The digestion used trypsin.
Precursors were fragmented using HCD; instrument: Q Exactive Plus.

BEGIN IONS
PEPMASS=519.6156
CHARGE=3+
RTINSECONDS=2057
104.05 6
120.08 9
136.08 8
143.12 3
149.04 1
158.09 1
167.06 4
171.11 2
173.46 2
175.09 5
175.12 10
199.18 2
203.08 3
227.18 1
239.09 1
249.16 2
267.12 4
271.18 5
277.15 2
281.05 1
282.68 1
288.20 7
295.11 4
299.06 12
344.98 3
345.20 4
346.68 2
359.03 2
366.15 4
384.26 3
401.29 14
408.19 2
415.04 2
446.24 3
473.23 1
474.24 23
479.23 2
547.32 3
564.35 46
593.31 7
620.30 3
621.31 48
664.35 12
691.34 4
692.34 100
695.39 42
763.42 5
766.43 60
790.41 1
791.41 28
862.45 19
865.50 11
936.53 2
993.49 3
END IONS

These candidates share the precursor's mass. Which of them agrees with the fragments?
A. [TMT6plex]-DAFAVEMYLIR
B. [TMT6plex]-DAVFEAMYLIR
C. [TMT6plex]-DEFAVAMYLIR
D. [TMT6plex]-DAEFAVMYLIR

C, [TMT6plex]-DEFAVAMYLIR.

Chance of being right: 0.99
Labelled peaks:
mz,ion
104.05,immonium M
120.08,immonium F
136.08,immonium Y
143.12,int. AV-CO
158.09,y1-NH3
171.11,int. AV
175.09,int. AM-CO
175.12,y1
199.18,int. LI-CO
203.08,int. AM
227.18,int. LI
249.16,int. YL-CO
267.12,int. MY-CO
271.18,y2-NH3
277.15,int. YL
282.68,y4^2
288.20,y2
295.11,int. MY
345.20,b1
366.15,int. AMY
384.26,y3-NH3
401.29,y3
408.19,int. MYL
446.24,a2
474.24,b2
479.23,int. AMYL
547.32,y4-NH3
564.35,y4
593.31,a3
621.31,b3
664.35,a4
692.34,b4
695.39,y5
763.42,a5
766.43,y6
791.41,b5
862.45,b6
865.50,y7
936.53,y8
993.49,b7